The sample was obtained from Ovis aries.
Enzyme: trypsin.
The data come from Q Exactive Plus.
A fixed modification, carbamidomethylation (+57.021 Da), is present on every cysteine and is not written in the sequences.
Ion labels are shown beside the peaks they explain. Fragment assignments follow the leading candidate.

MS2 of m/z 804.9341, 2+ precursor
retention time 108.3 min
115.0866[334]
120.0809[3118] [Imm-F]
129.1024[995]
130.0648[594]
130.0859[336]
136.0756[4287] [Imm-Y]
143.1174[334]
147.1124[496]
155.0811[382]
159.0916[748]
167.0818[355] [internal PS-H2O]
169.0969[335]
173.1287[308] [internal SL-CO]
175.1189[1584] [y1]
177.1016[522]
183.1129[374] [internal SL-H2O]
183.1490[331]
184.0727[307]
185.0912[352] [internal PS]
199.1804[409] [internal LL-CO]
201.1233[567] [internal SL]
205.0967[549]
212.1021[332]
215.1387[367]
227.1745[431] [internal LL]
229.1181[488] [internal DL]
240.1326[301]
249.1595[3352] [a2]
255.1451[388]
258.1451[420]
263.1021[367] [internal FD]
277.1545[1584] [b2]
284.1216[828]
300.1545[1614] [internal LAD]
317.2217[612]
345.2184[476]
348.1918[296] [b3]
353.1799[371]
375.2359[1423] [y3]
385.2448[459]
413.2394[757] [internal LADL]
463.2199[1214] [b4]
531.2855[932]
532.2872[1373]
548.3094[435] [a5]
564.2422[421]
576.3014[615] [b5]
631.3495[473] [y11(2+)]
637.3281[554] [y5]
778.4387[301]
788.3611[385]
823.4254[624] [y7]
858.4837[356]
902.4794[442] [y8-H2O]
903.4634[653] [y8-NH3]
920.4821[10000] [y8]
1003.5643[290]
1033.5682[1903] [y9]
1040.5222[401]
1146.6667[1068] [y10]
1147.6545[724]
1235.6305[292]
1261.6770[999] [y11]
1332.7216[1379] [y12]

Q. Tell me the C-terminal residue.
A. R, that is, arginine.

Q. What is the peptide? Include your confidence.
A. YLADLLPSVFDSLR
Probability: 99%

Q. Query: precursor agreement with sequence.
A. Theory gives m/z 804.9352; the error is then -1.4 ppm.

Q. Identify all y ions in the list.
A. y1, y3, y5, y7, y8, y9, y10, y11 and y12.

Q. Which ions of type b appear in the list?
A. b2, b3, b4 and b5.